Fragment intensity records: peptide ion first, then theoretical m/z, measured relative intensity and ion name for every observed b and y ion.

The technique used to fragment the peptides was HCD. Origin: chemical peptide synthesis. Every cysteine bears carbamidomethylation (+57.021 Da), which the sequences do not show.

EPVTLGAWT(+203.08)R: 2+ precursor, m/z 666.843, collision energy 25
[227.103,30] "b2+"
[326.171,40] "b3+"
[427.219,50] "b4+"
[479.246,30] "y2+"
[540.303,100] "b5+"
[665.325,130] "y3+"
[736.362,110] "y4+"
[793.384,1000] "y5+"
[906.468,280] "y6+"
[1007.516,440] "y7+"

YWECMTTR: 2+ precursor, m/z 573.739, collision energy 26
[175.119,30] "y1+"
[276.167,30] "y2+"
[350.150,320] "b2+"
[377.214,60] "y3+"
[399.168,10] "y6++"
[479.193,50] "b3+"
[492.207,120] "y7++"
[508.255,70] "y4+"
[668.285,310] "y5+"
[797.328,1000] "y6+"
[983.407,140] "y7+"

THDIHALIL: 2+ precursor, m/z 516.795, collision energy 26
[132.102,40] "y1+"
[239.114,90] "b2+"
[245.186,180] "y2+"
[302.646,70] "b5++"
[338.164,450] "b6++"
[354.141,30] "b3+"
[394.706,1000] "b7++"
[451.248,490] "b8++"
[466.272,40] "y8++"
[467.225,20] "b4+"
[604.284,50] "b5+"
[675.321,190] "b6+"
[788.405,320] "b7+"
[794.477,50] "y7+"
[901.489,50] "b8+"

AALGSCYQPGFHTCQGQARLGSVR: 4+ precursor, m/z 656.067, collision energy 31
[143.081,80] "b2+"
[175.119,50] "y1+"
[256.166,40] "b3+"
[313.187,30] "b4+"
[490.585,30] "y13+++"
[539.607,10] "y14+++"
[558.615,30] "y15+++"
[590.965,520] "y16+++"
[616.320,80] "y11++"
[633.652,20] "y17+++"
[666.844,110] "y12++"
[688.006,50] "y18+++"
[735.373,150] "y13++"
[741.350,90] "y19+++"
[770.360,60] "y20+++"
[783.360,60] "b22+++"
[789.367,200] "y21+++"
[808.907,50] "y14++"
[827.062,40] "y22+++"
[837.418,90] "y15++"
[885.944,1000] "y16++"
[949.974,90] "y17++"
[1031.505,60] "y18++"
[1111.521,10] "y19++"

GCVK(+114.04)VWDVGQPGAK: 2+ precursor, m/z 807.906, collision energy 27
[147.113,60] "y1+"
[218.059,210] "b2+"
[317.128,120] "b3+"
[372.224,700] "y4+"
[557.304,250] "y6+"
[559.266,220] "b4+"
[649.846,190] "y11++"
[656.373,230] "y7+"
[658.334,350] "b5+"
[699.380,140] "y12++"
[771.400,340] "y8+"
[779.396,80] "y13++"
[844.413,140] "b6+"
[957.479,1000] "y9+"
[959.440,50] "b7+"
[1056.547,560] "y10+"
[1058.509,120] "b8+"
[1243.589,130] "b10+"
[1298.685,170] "y11+"